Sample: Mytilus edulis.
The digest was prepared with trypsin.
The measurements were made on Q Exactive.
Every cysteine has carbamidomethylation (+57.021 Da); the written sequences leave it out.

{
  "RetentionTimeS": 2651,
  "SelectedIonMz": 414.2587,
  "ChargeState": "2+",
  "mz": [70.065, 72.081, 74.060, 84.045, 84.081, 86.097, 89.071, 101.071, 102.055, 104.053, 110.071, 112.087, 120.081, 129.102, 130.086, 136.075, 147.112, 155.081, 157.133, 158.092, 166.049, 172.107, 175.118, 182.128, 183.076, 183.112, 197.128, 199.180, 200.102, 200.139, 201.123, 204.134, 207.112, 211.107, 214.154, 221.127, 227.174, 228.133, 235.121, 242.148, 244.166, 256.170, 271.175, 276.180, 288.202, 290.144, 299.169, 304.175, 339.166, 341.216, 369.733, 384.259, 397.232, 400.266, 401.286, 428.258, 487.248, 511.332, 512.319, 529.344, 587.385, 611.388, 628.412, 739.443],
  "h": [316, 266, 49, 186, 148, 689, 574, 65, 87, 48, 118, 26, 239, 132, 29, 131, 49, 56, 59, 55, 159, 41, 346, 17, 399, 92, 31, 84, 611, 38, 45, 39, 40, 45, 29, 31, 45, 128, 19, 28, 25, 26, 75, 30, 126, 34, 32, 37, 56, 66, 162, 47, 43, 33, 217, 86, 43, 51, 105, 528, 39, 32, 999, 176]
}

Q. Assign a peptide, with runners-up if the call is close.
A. AQVQLLR
Confidence: 99%

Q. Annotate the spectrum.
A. y5 at 628.41; imm. L/I at 86.10; b2 at 200.10; y4 at 529.34; b2-NH3 at 183.08; y1 at 175.12; imm. V at 72.08; y3 at 401.29; imm. Q-NH3 at 84.05; y6-NH3 at 739.44; internal QV at 228.13; y2 at 288.20; y4-NH3 at 512.32; internal LL-CO at 199.18; a3 at 271.18; internal VQL at 341.22; imm. Q at 101.07; y1-NH3 at 158.09; y4-H2O at 511.33; y3-NH3 at 384.26; internal LL at 227.17; a2 at 172.11; internal QV-CO at 200.14; y5-NH3 at 611.39; b3 at 299.17; internal QL-CO at 214.15; internal QL at 242.15; imm. R-NH3 at 112.09

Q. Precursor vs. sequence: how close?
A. By calculation the m/z is 414.2585, which means an error of +0.4 ppm.

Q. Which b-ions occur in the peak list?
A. b2 and b3.